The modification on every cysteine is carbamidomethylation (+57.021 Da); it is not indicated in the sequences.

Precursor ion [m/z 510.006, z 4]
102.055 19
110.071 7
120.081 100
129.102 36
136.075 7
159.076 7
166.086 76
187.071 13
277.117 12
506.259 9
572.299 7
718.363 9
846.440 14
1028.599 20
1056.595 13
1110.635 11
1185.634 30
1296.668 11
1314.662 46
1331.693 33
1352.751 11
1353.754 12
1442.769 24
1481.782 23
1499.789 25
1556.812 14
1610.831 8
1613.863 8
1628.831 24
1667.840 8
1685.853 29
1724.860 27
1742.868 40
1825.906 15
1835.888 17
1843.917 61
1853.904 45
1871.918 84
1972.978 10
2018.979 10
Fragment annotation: F immonium at 120.081, b16+ at 1871.918, y1+ at 166.086, a16+ at 1843.917, b16-H2O+ at 1853.904, b15+ at 1742.868, b9+ at 1185.634, b14+ at 1685.853, b15-H2O+ at 1724.860, b12+ at 1499.789, b13+ at 1628.831, b11+ at 1442.769, b12-H2O+ at 1481.782, a8+ at 1028.599, a1+ at 102.055, internal GE at 187.071, b8+ at 1056.595, y2-H2O+ at 277.117, b10-H2O+ at 1296.668, b5+ at 718.363, b14-H2O+ at 1667.840, b13-H2O+ at 1610.831, internal GE-CO at 159.076
Putative peptide: ERRFEKPLEEKGEGGEF
Probability: 99%
PTMs: none; Chemical formula: C89H137N25O30; Calculated monoisotopic mass: 2035.9963 Da; Share of listed intensity explained: 72%; Bond coverage: 9 of 16; Protein: SERPINE1 mRNA-binding protein 1 (Serbp1, Q9CY58); Organism: Mus musculus; Order not fixed by the main ion series: E1-E5, K6-L8, E10-K11

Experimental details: The sample material stems from Mus musculus. Proteolytic digestion was not part of the sample preparation. What were the spectra measured on? Q Exactive.